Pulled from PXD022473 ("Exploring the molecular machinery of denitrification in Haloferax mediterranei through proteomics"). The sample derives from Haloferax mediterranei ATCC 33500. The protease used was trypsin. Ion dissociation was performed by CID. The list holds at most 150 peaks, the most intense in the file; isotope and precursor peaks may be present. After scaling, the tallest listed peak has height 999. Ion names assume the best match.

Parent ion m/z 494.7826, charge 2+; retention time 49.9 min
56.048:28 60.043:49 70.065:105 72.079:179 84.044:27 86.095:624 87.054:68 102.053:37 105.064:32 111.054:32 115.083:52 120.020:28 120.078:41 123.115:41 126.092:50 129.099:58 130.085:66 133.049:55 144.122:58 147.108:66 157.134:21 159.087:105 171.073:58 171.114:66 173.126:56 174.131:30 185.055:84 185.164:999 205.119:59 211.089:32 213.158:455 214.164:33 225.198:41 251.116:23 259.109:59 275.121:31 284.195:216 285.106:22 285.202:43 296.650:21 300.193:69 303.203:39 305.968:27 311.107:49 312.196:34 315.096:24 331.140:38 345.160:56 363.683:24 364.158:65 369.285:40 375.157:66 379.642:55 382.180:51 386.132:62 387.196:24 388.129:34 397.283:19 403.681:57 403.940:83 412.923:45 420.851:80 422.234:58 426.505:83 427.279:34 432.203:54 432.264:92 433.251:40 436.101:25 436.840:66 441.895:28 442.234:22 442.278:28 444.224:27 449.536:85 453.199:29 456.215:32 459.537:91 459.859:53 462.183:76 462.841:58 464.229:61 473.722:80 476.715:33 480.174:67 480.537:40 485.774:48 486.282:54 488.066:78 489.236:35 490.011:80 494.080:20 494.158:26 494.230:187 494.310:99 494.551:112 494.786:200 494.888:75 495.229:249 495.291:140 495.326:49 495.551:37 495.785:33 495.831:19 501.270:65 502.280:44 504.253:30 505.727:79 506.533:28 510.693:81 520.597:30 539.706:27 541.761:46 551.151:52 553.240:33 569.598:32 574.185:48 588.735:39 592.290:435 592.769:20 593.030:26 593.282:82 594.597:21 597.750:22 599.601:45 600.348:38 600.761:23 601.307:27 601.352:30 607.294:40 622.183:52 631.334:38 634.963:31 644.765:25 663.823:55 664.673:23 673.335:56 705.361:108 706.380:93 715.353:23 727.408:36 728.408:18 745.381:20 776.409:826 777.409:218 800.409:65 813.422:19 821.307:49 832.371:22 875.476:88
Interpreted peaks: 72.079 (immonium V); 86.095 (immonium L/I); 171.114 (internal VA); 185.164 (a2); 213.158 (b2); 214.164 (b2 M+1); 284.195 (b3); 296.650 (y5(2+)); 345.160 (internal ALC(cam)); 369.285 (a4); 397.283 (b4); 432.264 (y4); 444.224 (internal VALC(cam)); 485.774 (parent-18(2+)); 494.786 (parent(2+)); 495.291 (parent(2+) M+1); 592.290 (y5); 705.361 (y6); 776.409 (y7); 777.409 (y7 M+1); 875.476 (y8)
Proposed sequence: IVALC(cam)GSLR (prob. 95%)
Elemental formula: C42H77N13O12S
Calculated monoisotopic mass: 987.5535 Da
Error: -2.9 ppm
Matched intensity: 43%
Measured neutral mass: 987.551 Da